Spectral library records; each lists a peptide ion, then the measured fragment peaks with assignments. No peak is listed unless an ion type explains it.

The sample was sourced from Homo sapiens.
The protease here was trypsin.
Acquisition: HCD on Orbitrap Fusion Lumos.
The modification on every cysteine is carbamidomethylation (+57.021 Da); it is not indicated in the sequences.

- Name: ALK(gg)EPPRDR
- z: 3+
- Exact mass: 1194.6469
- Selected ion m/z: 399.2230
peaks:
157.133: 0.53 "a2"
175.118: 0.30 "y1"
185.129: 0.06 "b2"
290.146: 0.05 "y2"
311.675: 0.04 "y5-H2O(2+)"
312.167: 0.06 "y5-NH3(2+)"
320.680: 1.00 "y5(2+)"
376.196: 0.14 "y6-H2O(2+)"
385.201: 0.23 "y6(2+)"
466.240: 0.14 "internal PPRD"
506.272: 0.36 "y7(2+)"
525.288: 0.05 "y4-H2O"
526.277: 0.08 "y4-NH3"
543.293: 0.05 "y4"
562.811: 0.08 "y8(2+)"
622.342: 0.10 "y5-H2O"
623.328: 0.26 "y5-NH3"
640.352: 0.16 "y5"
END
Estimated probability: 0.99

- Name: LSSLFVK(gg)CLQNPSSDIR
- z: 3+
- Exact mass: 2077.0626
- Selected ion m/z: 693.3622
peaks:
173.128: 0.28 "a2"
175.118: 0.15 "y1"
201.123: 0.21 "b2"
270.145: 0.41 "b3-H2O"
288.203: 0.50 "y2"
337.677: 0.12 "y6(2+)"
348.191: 0.09 "internal SLF"
489.285: 0.09 "internal FVK(gg)"
548.313: 0.09 "b5"
656.339: 0.10 "y6-H2O"
674.349: 1.00 "y6"
716.354: 0.29 "y11(2+)"
765.889: 0.19 "y12(2+)"
788.391: 0.61 "y7"
839.424: 0.14 "y13(2+)"
916.449: 0.25 "y8"
982.988: 0.12 "y16(2+)"
1189.565: 0.43 "y10"
1431.706: 0.14 "y11"
END
Estimated probability: 0.99